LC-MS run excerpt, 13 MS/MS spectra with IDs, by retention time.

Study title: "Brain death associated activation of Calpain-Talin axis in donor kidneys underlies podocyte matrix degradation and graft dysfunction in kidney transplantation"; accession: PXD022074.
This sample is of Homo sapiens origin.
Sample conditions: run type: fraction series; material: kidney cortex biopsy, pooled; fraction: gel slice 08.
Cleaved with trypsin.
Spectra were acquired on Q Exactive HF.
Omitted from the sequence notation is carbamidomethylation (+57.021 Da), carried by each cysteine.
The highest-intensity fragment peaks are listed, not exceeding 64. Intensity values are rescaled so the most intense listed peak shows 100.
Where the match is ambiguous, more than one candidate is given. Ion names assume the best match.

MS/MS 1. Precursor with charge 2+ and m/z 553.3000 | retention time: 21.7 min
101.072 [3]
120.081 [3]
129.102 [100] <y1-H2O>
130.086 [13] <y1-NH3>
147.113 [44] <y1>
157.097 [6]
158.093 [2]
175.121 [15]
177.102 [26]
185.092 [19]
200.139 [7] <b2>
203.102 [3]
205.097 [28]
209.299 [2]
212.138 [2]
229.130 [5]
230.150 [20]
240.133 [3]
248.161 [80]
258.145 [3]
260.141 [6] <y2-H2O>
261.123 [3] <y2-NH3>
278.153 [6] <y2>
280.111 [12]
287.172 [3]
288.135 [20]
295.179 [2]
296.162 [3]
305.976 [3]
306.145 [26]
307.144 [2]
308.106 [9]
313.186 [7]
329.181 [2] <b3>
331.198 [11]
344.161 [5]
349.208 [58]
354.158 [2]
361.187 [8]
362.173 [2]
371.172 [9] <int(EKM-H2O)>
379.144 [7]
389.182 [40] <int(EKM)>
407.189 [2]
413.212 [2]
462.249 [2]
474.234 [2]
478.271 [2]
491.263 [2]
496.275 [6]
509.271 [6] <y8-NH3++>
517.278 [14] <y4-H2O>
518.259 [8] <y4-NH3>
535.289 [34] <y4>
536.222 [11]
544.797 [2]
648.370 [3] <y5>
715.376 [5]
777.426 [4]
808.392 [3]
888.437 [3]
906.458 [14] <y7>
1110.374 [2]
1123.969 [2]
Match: AKEELEKMK [almost certain]
Theoretical neutral mass: 1104.5849 Da
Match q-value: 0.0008

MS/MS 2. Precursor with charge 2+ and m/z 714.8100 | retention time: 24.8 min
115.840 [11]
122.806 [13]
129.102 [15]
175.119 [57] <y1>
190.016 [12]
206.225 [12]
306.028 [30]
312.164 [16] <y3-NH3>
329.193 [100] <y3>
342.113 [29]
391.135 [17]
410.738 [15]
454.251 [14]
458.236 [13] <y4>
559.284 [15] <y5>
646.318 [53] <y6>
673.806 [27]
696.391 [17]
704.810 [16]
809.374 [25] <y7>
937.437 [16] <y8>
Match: QTM(ox)DQYSTEPGR [almost certain]
Theoretical neutral mass: 1427.5987 Da
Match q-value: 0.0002

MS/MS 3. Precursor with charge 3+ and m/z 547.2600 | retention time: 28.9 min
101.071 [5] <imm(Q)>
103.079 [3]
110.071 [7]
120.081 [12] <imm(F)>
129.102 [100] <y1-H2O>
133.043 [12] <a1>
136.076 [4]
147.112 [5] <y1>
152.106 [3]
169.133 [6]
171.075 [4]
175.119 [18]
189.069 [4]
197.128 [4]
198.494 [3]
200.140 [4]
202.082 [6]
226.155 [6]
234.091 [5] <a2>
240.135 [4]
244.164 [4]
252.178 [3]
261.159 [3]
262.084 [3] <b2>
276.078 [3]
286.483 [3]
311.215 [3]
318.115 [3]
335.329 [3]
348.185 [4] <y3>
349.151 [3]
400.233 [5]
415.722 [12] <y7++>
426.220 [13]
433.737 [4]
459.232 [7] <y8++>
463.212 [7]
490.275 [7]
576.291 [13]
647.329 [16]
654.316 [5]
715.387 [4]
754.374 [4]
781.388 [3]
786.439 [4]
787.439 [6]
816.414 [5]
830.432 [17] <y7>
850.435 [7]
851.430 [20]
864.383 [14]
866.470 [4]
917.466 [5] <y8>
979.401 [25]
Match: CTSNFLSPEKQNSK [highly likely]
Theoretical neutral mass: 1638.7672 Da
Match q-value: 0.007

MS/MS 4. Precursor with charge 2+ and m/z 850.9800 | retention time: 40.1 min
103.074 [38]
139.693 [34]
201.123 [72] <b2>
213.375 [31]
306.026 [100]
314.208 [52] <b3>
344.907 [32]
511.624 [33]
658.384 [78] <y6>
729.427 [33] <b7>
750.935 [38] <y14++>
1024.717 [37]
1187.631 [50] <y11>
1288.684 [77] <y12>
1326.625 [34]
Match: SILVTSQDKAPSVISR [highly likely]
Theoretical neutral mass: 1699.9468 Da
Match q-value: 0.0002

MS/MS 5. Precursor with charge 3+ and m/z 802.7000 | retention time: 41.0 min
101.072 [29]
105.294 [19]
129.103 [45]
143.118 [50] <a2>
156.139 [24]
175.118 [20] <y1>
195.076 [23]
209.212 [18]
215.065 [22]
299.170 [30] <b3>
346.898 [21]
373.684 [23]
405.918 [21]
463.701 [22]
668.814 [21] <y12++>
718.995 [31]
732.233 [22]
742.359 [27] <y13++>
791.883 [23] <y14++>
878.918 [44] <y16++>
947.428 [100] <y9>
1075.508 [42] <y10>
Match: AVQM(ox)GM(ox)SSVFFNKGENCIAAGR [highly likely]
Theoretical neutral mass: 2405.0926 Da
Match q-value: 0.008

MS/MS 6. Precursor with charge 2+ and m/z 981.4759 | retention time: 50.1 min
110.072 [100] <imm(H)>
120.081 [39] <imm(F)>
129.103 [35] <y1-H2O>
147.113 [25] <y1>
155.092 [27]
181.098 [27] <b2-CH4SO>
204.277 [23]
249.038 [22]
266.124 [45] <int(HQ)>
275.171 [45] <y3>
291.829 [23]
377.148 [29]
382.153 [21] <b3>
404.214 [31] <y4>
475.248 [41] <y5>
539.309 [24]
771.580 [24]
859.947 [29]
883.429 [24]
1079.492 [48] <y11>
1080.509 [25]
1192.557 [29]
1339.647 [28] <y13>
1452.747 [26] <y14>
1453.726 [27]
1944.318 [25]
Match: M(ox)PHQLFIGGEFVDAEGAK [highly likely]
Theoretical neutral mass: 1960.9353 Da
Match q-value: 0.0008

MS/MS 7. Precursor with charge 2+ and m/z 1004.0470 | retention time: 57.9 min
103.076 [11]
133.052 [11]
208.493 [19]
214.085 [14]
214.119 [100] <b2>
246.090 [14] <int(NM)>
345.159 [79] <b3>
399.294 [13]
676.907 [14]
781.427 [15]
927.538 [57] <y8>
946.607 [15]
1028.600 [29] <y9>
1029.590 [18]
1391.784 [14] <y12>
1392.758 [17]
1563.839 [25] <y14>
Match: VNMVTASYITPALKELEK [highly likely]
Theoretical neutral mass: 2006.0758 Da
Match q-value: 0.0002

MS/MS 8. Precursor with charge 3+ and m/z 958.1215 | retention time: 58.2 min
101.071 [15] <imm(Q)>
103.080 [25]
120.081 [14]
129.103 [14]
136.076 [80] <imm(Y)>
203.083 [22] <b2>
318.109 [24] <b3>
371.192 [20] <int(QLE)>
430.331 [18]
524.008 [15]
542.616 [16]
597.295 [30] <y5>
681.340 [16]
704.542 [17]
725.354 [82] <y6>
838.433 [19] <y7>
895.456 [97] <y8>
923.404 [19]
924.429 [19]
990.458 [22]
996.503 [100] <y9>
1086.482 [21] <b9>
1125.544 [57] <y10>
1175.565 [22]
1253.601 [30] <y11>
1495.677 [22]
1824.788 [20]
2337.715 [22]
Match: MADYSNKLYYQLEQETGIQTGYTR [highly likely]
Theoretical neutral mass: 2871.3385 Da
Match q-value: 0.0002

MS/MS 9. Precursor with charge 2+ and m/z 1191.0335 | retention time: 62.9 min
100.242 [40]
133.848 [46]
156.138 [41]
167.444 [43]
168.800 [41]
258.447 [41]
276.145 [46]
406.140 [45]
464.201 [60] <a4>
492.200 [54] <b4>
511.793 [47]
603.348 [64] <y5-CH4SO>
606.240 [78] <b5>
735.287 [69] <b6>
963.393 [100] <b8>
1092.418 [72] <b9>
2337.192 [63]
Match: (pyro)-QWGHNELDEPFYTNPIM(ox)YK [highly likely]
Theoretical neutral mass: 2380.0470 Da
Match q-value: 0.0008

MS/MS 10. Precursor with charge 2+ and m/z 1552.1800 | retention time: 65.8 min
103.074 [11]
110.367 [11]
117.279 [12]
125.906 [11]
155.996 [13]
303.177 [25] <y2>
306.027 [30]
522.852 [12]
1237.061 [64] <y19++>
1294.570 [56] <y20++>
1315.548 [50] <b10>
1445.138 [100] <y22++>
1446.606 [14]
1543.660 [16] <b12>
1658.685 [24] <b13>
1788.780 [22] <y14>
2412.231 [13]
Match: VDWDDRWINDVEDSYGQQWTYEQR [highly likely]
Theoretical neutral mass: 3102.3380 Da
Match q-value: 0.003

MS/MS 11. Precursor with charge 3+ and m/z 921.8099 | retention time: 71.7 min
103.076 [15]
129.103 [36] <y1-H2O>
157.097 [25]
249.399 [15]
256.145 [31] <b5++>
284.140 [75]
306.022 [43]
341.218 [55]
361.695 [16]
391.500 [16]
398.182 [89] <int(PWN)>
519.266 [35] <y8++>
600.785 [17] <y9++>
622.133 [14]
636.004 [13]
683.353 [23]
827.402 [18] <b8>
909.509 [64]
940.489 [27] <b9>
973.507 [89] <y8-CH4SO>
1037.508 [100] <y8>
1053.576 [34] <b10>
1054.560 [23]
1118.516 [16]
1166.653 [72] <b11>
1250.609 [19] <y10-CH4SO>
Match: KEPVGVCGIIIPWNYPLM(ox)M(ox)LSWK [highly likely]
Theoretical neutral mass: 2762.3998 Da
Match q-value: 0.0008

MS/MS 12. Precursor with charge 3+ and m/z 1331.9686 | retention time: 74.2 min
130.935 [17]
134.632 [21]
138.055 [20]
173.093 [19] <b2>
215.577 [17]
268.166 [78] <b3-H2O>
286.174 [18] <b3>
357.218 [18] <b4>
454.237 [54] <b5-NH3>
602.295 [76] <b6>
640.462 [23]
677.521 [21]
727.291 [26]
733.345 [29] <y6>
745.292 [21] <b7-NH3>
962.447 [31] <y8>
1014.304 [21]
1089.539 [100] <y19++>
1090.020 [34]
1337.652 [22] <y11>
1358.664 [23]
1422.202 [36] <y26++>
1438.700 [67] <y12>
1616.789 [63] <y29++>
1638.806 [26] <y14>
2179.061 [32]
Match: ATIANMCPEYGATAAFFPVDEVSITYLVQTGRDEEK [highly likely]
Theoretical neutral mass: 3992.8812 Da
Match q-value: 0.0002

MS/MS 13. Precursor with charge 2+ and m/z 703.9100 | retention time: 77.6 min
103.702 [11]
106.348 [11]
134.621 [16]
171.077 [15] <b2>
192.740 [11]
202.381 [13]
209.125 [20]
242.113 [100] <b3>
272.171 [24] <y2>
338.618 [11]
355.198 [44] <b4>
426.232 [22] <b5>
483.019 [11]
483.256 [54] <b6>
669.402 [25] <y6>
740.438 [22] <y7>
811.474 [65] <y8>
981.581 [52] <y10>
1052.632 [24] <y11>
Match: (ac)-AGALAGLAAGLQVPR [almost certain]
Theoretical neutral mass: 1405.8041 Da
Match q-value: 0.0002